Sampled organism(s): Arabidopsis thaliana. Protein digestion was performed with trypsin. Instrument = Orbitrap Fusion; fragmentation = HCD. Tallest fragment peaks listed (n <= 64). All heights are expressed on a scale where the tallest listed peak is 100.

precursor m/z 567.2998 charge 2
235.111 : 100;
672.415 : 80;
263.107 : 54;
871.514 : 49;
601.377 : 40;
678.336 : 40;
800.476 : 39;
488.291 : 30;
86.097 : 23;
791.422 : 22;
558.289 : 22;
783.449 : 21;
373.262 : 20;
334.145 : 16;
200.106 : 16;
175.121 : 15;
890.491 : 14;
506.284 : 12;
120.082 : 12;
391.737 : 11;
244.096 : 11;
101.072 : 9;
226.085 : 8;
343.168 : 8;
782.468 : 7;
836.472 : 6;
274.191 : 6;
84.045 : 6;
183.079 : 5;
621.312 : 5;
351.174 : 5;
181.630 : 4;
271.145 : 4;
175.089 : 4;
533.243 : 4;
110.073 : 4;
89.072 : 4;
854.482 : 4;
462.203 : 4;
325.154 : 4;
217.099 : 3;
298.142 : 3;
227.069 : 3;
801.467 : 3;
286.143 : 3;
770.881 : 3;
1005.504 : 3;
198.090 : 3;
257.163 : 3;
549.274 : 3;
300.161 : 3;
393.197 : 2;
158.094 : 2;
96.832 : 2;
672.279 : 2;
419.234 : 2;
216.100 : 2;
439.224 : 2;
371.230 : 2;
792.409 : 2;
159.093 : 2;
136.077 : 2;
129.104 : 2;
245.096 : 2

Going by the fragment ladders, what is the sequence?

With m/z 567.2998 and charge 2+, the precursor has a neutral mass of 1132.585 Da.

Reading from the C-terminal end, the y series starts at water plus a proton (19.018):
y1 175.121: +156.103 = R
y2 274.191: +99.070 = V
y3 373.262: +99.071 = V
y4 488.291: +115.029 = D
y5 601.377: +113.086 = L/I
y6 672.415: +71.038 = A
y7 800.476: +128.061 = Q
y8 871.514: +71.038 = A
Intact peptide (MH+) less the final y ion: 262.08 = a gap, perhaps D + F, or D + M(+15.99), or M + M

b ladder from the N-terminus, baseline proton = 1.007:
b2 263.107: +262.100 = a gap, perhaps D + F, or M + M
b3 334.145: +71.038 = A
b4 462.203: +128.058 = Q
b5 533.243: +71.040 = A

What the steps support is (262.100 Da)AQALDVVR; they leave the rest open. Any L could be I.

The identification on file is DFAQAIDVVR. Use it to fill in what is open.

DF accounts for the 262.100 gap (calc. 262.095).
Peptide mass: 1132.588 Da (calculated).

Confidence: 99%
Assignments: 84.045 [imm. Q-NH3], 86.097 [imm. L/I], 101.072 [imm. Q], 120.082 [imm. F], 158.094 [y1-NH3], 175.121 [y1], 200.106 [internal AQ], 235.111 [a2], 245.096 [b2-H2O], 257.163 [y2-NH3], 263.107 [b2], 271.145 [internal AQA], 274.191 [y2], 300.161 [internal AID], 334.145 [b3], 373.262 [y3], 391.737 [y7-H2O++], 462.203 [b4], 488.291 [y4], 533.243 [b5], 601.377 [y5], 672.415 [y6], 782.468 [y7-H2O], 783.449 [y7-NH3], 800.476 [y7], 854.482 [y8-NH3], 871.514 [y8]